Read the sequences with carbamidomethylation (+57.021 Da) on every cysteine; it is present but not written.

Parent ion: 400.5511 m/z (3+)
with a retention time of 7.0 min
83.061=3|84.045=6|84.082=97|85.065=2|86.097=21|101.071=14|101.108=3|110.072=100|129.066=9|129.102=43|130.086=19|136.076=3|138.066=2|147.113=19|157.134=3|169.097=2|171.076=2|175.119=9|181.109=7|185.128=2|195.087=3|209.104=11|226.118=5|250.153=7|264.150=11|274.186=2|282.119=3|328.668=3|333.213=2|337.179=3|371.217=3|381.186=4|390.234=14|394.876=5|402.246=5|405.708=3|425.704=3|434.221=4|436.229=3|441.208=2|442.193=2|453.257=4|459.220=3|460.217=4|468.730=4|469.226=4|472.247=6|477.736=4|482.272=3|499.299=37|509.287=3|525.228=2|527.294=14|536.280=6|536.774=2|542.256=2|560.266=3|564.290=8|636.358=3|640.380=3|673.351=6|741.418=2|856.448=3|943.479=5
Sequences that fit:
1. KGASDTLHGSVK	near certain
Modified residues: none
Chemical formula: C50H86N16O18
Precursor mass error: +0.7 ppm
Matched intensity: 77%
Cleavages seen: 10 of 11
Source protein: TonB family protein (MXAN_0821, Q1DE39)
Position in protein: 362-373
Taxon: Myxococcus xanthus
Precursor neutral mass: 1198.631 Da
Order not shown by the fragments: G2-A3
Assignments: 84.082 -> immonium K-NH3, 86.097 -> immonium L/I, 101.071 -> internal-GA-CO, 101.108 -> a1, 110.072 -> immonium H, 129.066 -> internal-GA, 129.102 -> y1-H2O, 130.086 -> y1-NH3, 147.113 -> y1, 169.097 -> b2-NH3, 195.087 -> internal-HG, 264.150 -> y5++, 282.119 -> internal-HGS, 328.668 -> b7-NH3++, 333.213 -> y3, 337.179 -> b7++, 371.217 -> y7++, 381.186 -> internal-HGSV, 390.234 -> y4, 394.876 -> parent-NH3+++, 405.708 -> b8++, 425.704 -> b9-NH3++, 434.221 -> b9++, 441.208 -> b5-H2O, 442.193 -> b5-NH3, 459.220 -> b5, 468.730 -> b10-H2O++, 469.226 -> b10-NH3++, 472.247 -> y9++, 477.736 -> b10++, 509.287 -> y5-H2O, 527.294 -> y5, 536.280 -> y11++, 542.256 -> b6-H2O, 560.266 -> b6, 640.380 -> y6, 673.351 -> b7, 741.418 -> y7, 856.448 -> y8, 943.479 -> y9

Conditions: Taxonomy: Myxococcus xanthus DK 1622. Recorded for this sample: strain: DK1622 derivative. Digestion of the proteins employed trypsin. Measurements were performed with Q Exactive as the instrument.